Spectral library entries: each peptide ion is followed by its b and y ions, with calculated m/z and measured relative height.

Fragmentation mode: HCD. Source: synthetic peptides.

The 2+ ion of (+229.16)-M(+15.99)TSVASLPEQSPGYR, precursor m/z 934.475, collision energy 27
175.119 -> 28 "y1"
338.182 -> 2 "y2"
377.206 -> 42 "b1"
395.204 -> 2 "y3"
478.253 -> 17 "b2"
492.257 -> 37 "y4"
565.285 -> 20 "b3"
579.289 -> 16 "y5"
664.354 -> 28 "b4"
707.347 -> 43 "y6"
735.391 -> 24 "b5"
822.423 -> 21 "b6"
836.390 -> 2 "y7"
933.442 -> 100 "y8"
1046.526 -> 13 "y9"
1133.559 -> 23 "y10"
1161.602 -> 10 "b9"
1204.596 -> 29 "y11"
1289.661 -> 4 "b10"
1303.664 -> 9 "y12"
1376.693 -> 6 "b11"
1390.696 -> 17 "y13"
1491.744 -> 16 "y14"

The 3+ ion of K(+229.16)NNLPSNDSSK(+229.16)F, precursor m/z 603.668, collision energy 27
166.086 -> 5 "y1"
236.658 -> 1 "b2++"
293.679 -> 8 "b3++"
350.221 -> 8 "b4++"
398.748 -> 3 "b5++"
463.743 -> 2 "y6++"
472.308 -> 29 "b2"
523.344 -> 8 "y2"
555.785 -> 74 "y8++"
556.799 -> 11 "b8++"
586.351 -> 100 "b3"
600.315 -> 3 "b9++"
610.376 -> 16 "y3"
612.327 -> 4 "y9++"
697.408 -> 17 "y4"
699.435 -> 67 "b4"
812.435 -> 11 "y5"
883.520 -> 2 "b6"
926.478 -> 7 "y6"
1013.510 -> 9 "y7"
1110.563 -> 63 "y8"
1112.590 -> 7 "b8"

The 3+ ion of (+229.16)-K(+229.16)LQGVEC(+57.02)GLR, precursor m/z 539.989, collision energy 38
175.119 -> 100 "y1"
288.203 -> 15 "y2"
294.218 -> 47 "b1++"
345.224 -> 11 "y3"
350.760 -> 32 "b2++"
414.789 -> 51 "b3++"
443.300 -> 65 "b4++"
492.834 -> 50 "b5++"
505.255 -> 48 "y4"
557.355 -> 72 "b6++"
587.428 -> 11 "b1"
634.298 -> 21 "y5"
637.371 -> 42 "b7++"
665.881 -> 98 "b8++"
722.423 -> 31 "b9++"
790.388 -> 51 "y7"
918.446 -> 19 "y8"
1031.530 -> 30 "y9"

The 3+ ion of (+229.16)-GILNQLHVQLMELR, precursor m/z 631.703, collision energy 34
175.119 -> 25 "y1"
287.192 -> 2 "b1"
288.203 -> 64 "y2"
400.276 -> 25 "b2"
417.246 -> 5 "y3"
503.306 -> 99 "b7++"
513.282 -> 45 "y8++"
513.360 -> 29 "b3"
548.286 -> 16 "y4"
552.840 -> 32 "b8++"
569.824 -> 5 "y9++"
616.869 -> 46 "b9++"
627.403 -> 44 "b4"
661.370 -> 29 "y5"
673.411 -> 35 "b10++"
690.874 -> 3 "y11++"
738.932 -> 11 "b11++"
755.461 -> 93 "b5"
789.429 -> 95 "y6"
803.453 -> 30 "b12++"
803.958 -> 21 "y13++"
859.995 -> 3 "b13++"
868.545 -> 100 "b6"
888.497 -> 99 "y7"
1005.604 -> 5 "b7"
1025.556 -> 60 "y8"
1138.640 -> 8 "y9"
1266.699 -> 3 "y10"

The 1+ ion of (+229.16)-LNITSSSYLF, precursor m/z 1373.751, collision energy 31
343.254 -> 34 "b1"
457.297 -> 94 "b2"
570.381 -> 73 "b3"
671.429 -> 78 "b4"
758.461 -> 54 "b5"
845.493 -> 56 "b6"
932.525 -> 100 "b7"
1095.588 -> 100 "b8"
1208.672 -> 68 "b9"

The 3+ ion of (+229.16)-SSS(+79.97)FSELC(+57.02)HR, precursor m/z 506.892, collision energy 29
175.119 -> 39 "y1"
236.608 -> 12 "y3++"
293.150 -> 32 "y4++"
312.178 -> 25 "y2"
357.671 -> 14 "y5++"
401.187 -> 21 "y6++"
404.234 -> 5 "b2"
472.209 -> 100 "y3"
474.721 -> 20 "y7++"
585.293 -> 71 "y4"
714.335 -> 42 "y5"
801.367 -> 21 "y6"
934.376 -> 10 "b6"

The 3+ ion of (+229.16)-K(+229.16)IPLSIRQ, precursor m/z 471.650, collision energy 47
147.076 -> 20 "y1"
294.218 -> 94 "b1++"
303.178 -> 9 "y2"
350.760 -> 100 "b2++"
357.219 -> 7 "y6++"
399.286 -> 15 "b3++"
416.262 -> 6 "y3"
455.828 -> 47 "b4++"
499.344 -> 29 "b5++"
503.294 -> 14 "y4"
555.886 -> 4 "b6++"
587.428 -> 21 "b1"
616.378 -> 8 "y5"
700.512 -> 6 "b2"
713.430 -> 32 "y6"
826.515 -> 6 "y7"
997.681 -> 1 "b5"

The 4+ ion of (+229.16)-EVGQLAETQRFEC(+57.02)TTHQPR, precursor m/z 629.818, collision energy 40
175.119 -> 33 "y1"
269.148 -> 7 "y4++"
272.172 -> 30 "y2"
319.672 -> 2 "y5++"
359.213 -> 30 "b1"
400.230 -> 13 "y3"
450.211 -> 2 "y7++"
458.281 -> 30 "b2"
515.303 -> 50 "b3"
537.289 -> 24 "y4"
638.337 -> 16 "y5"
643.361 -> 100 "b4"
666.317 -> 3 "y10++"
730.347 -> 6 "y11++"
739.385 -> 12 "y6"
756.445 -> 17 "b5"
780.870 -> 24 "y12++"
781.385 -> 14 "b18+++"
809.425 -> 7 "b12++"
827.482 -> 6 "b6"
845.392 -> 34 "y13++"
880.910 -> 45 "y14++"
889.441 -> 5 "b13++"
899.415 -> 11 "y7"
937.452 -> 12 "y15++"
956.525 -> 4 "b7"
1028.458 -> 7 "y8"
1175.526 -> 10 "y9"

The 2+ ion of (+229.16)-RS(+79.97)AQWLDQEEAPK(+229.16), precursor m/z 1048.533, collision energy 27
376.276 -> 9 "y1"
386.271 -> 18 "b1"
473.328 -> 100 "y2"
544.366 -> 45 "y3"
673.408 -> 18 "y4"
752.365 -> 12 "b4"
802.451 -> 5 "y5"
812.372 -> 3 "b11++"
930.509 -> 67 "y6"
938.445 -> 7 "b5"
1045.536 -> 12 "y7"
1051.529 -> 7 "b6"
1158.620 -> 5 "y8"
1166.556 -> 32 "b7"
1344.700 -> 3 "y9"
1423.657 -> 3 "b9"
1552.699 -> 4 "b10"
1623.737 -> 5 "b11"